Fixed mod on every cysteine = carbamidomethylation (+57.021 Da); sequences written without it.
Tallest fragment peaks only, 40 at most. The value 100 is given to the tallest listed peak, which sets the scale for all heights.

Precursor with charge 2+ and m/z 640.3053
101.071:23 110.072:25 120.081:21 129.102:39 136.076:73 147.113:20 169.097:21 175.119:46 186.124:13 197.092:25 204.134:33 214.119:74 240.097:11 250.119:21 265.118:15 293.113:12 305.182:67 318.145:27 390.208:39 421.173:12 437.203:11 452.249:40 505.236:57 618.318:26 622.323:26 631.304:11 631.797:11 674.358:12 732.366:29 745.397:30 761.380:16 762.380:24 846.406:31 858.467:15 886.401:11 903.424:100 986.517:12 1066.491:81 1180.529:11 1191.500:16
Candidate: VNYGNNIDSQR 0.99
PTMs: none
Formula: C52H82N18O20
Calculated monoisotopic mass: 1278.5953 Da
Mass error: +0.6 ppm
Cleavages seen: 9 of 10
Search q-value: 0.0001
Species: Mus musculus
Measured neutral mass: 1278.596 Da
Residues the ladder does not order: S9-Q10
Interpreted peaks:
- immonium Q, 101.071
- immonium Y, 136.076
- y1, 175.119
- a2, 186.124
- b2-17, 197.092
- b2, 214.119
- y3, 390.208
- y4, 505.236
- y5, 618.318
- precursor-18^2+, 631.304
- precursor-17^2+, 631.797
- y6, 732.366
- y7, 846.406
- y8-17, 886.401
- y8, 903.424
- y9, 1066.491
- y10, 1180.529

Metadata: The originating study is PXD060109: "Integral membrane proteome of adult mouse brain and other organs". Taxon: Mus musculus. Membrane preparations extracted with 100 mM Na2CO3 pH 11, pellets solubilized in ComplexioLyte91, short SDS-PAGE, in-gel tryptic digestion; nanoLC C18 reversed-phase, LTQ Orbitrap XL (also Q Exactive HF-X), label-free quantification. The sample: genotype: wild type; material: bladder; extract: integral membrane fraction (carbonate-extracted); time: adult. The digesting enzyme was trypsin.